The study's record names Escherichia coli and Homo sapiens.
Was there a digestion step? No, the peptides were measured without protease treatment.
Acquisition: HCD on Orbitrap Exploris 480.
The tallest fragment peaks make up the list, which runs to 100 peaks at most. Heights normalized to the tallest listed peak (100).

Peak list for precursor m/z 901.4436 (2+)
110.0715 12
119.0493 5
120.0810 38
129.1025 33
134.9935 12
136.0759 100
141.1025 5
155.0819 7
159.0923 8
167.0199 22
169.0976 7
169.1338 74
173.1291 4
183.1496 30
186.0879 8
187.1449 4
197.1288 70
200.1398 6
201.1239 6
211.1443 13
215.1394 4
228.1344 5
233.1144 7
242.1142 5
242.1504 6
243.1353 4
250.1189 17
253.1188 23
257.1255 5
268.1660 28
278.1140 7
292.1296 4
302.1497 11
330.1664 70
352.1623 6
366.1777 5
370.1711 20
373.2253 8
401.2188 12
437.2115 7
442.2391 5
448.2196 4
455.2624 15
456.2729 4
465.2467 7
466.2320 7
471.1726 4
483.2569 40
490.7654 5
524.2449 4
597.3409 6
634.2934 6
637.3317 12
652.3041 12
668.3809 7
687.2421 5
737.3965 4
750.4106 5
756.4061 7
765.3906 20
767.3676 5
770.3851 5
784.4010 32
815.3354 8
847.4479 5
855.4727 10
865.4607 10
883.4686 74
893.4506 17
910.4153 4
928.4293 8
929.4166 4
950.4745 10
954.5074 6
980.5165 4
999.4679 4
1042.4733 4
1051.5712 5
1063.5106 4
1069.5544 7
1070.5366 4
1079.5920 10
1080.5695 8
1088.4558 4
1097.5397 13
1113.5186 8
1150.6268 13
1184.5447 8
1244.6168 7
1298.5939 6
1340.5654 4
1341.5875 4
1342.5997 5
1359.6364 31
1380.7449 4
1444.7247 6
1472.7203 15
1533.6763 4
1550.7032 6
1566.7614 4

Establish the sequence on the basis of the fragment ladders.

Neutral precursor mass: 1800.873 Da, from m/z 901.4436 at charge 2+.

Beginning at a proton (1.007), read the b ions from the N-terminus:
b ion 366.1777: +365.1704 = a gap of unknown composition
b ion 437.2115: +71.0338 = A
b ion 524.2449: +87.0334 = S
b ion 652.3041: +128.0592 = Q
b ion 765.3906: +113.0865 = L/I
b ion 893.4506: +128.0600 = Q
b ion 950.4745: +57.0239 = G
b ion 1097.5397: +147.0652 = F
b ion 1244.6168: +147.0771 = F
b ion 1359.6364: +115.0196 = D
b ion 1472.7203: +113.0839 = L/I
MH+ less water exceeds the last b ion by 311.15, corresponding to a gap of unknown composition

The steps fix {365.1704}ASQLQGFFDL{311.15}, where a mass stands for residues that they leave open. Any L could be I.

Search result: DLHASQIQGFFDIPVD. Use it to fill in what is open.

DLH accounts for the 365.1704 gap (calc. 365.170).
PVD accounts for the 311.15 gap (calc. 311.148).
Whole peptide: calculated 1800.868 Da, measured 1800.873.

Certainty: 0.99
Labelled peaks: {"110.07": "H immonium", "120.08": "F immonium", "201.12": "a2", "233.11": "y2", "330.17": "y3", "366.18": "b3", "437.21": "b4", "524.24": "b5", "634.29": "b6-H2O", "652.30": "b6", "737.40": "a7", "765.39": "b7", "893.45": "b8", "950.47": "b9", "1097.54": "b10", "1244.62": "b11", "1342.60": "b12-NH3", "1359.64": "b12", "1444.72": "a13", "1472.72": "b13"}